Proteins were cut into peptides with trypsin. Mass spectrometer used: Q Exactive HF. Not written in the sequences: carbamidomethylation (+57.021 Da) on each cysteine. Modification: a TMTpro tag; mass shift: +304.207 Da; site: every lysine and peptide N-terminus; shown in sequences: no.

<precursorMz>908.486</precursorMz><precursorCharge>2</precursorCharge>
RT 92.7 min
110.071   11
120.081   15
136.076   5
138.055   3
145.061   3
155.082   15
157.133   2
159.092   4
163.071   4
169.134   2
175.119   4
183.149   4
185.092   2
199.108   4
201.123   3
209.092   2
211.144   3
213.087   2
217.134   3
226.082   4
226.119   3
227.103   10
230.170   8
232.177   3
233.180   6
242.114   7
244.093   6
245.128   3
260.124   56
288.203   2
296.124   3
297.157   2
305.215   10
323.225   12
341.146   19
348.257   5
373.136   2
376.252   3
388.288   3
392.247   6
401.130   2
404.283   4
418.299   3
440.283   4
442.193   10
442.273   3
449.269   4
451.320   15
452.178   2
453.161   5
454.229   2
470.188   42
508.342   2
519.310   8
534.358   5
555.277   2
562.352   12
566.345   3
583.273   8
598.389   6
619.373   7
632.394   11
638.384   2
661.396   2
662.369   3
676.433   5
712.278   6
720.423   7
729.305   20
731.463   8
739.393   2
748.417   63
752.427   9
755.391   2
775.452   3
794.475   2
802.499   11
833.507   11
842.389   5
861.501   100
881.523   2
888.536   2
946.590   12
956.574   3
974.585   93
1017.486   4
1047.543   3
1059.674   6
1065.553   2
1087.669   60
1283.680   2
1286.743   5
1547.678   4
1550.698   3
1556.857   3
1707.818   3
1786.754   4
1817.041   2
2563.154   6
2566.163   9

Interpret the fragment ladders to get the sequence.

The precursor's neutral mass is 1814.957 Da, given m/z 908.486 and charge 2+.

With water plus a proton (19.018) as the starting point, the y ladder from the C-terminus reads:
y2 163.071: +144.053 = possibly G + S
y3 260.124: +97.053 = P
y? 729.305: +469.181 = a stretch that the mass alone does not identify
y? 842.389: +113.084 = L/I
Gap between the last y ion and the whole peptide (MH+): 973.58 = a stretch that the mass alone does not identify

b ladder as read from the N-terminus, with a proton (1.007) as the base:
b1 392.247: +391.240 = S with the terminal +304.21
b2 449.269: +57.022 = G
b3 562.352: +113.083 = L/I
b4 619.373: +57.021 = G
b5 748.417: +129.044 = E
b6 861.501: +113.084 = L/I
b7 974.585: +113.084 = L/I
b8 1087.669: +113.084 = L/I
b? 1556.857: +469.188 = a stretch that the mass alone does not identify
Last b ion to whole peptide (MH+, less water): 241.10 = a stretch that the mass alone does not identify

These steps get as far as SGLGELLL[469.188]P[144.053], leaving the gaps open. Each L may be isoleucine.

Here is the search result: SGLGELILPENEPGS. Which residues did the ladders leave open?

Gap 469.188 -> PENE (469.181)
Gap 144.053 -> GS (144.053)
Its calculated mass is 1814.959 Da, and the precursor gives 1814.957.

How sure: near certain, 99%
Fragment assignments: 145.061 y2-H2O | 155.082 internal PG | 163.071 y2 | 183.149 internal LP-CO | 199.108 internal PE-CO | 209.092 internal PE-H2O | 211.144 internal LP | 226.082 internal EN-H2O | 227.103 internal PE | 242.114 y3-H2O | 244.093 internal EN | 260.124 y3 | 305.215 intact tag | 341.146 internal PEN | 373.136 internal ENE | 392.247 b1 | 449.269 b2 | 454.229 internal LPEN | 470.188 internal PENE | 534.358 a3 | 562.352 b3 | 619.373 b4 | 712.278 y7-NH3 | 720.423 a5 | 729.305 y7 | 748.417 b5 | 833.507 a6 | 842.389 y8 | 861.501 b6 | 946.590 a7 | 956.574 b7-H2O | 974.585 b7 | 1059.674 a8 | 1087.669 b8 | 1556.857 b12